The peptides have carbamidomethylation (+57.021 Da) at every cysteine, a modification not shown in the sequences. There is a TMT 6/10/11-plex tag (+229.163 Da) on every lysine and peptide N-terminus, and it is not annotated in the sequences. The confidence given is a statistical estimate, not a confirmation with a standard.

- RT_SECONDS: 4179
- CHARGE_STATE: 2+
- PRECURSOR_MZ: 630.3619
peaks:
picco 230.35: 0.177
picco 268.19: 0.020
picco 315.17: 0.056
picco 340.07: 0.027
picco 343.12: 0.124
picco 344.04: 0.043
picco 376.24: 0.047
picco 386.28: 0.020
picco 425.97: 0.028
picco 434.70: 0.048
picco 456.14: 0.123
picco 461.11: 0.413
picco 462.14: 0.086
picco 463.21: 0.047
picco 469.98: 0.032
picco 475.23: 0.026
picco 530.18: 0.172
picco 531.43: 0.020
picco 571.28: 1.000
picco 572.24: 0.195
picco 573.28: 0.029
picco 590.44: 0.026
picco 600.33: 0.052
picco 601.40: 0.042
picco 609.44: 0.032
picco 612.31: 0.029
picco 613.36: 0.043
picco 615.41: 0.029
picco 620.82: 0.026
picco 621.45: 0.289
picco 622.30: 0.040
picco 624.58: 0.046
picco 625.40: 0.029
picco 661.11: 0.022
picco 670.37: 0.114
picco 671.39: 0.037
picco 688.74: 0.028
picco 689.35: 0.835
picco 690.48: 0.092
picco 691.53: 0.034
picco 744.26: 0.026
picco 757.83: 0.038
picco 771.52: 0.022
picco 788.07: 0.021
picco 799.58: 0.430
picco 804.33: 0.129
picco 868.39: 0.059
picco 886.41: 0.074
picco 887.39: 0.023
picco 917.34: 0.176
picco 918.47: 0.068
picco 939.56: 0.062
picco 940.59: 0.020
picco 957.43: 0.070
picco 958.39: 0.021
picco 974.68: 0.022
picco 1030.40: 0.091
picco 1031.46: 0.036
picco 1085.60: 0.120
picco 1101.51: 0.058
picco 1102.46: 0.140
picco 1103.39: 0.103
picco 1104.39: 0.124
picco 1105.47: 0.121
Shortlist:
1) LLDVESAQR [0.99]
Modified residues: only the fixed ones
Chemical formula: C51[13C]4H95N14[15N]O18
Calculated mass: 1258.7084 Da
Share of listed intensity explained: 67%
Backbone bonds with an ion: 8 of 8
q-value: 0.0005
Neutral mass: 1258.709 Da
Residues the ladder does not order: none
Ion assignments: [(315.17, "a1"), (343.12, "b1"), (456.14, "b2"), (461.11, "y4"), (462.14, "y4 M+1"), (571.28, "b3"), (621.45, "p-H2O^2+"), (670.37, "b4"), (671.39, "b4 M+1"), (689.35, "y6"), (690.48, "y6 M+1"), (799.58, "b5"), (804.33, "y7"), (868.39, "b6-H2O"), (886.41, "b6"), (887.39, "b6 M+1"), (917.34, "y8"), (918.47, "y8 M+1"), (939.56, "b7-H2O"), (940.59, "b7-H2O M+1"), (957.43, "b7"), (958.39, "b7 M+1"), (1085.60, "b8")]

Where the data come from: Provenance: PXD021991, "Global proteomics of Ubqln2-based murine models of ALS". Species listed for the study: Homo sapiens and Mus musculus. The proteins had been digested by trypsin. Fragmentation | CID. MS2 resolution: low (0.5 m/z tolerance).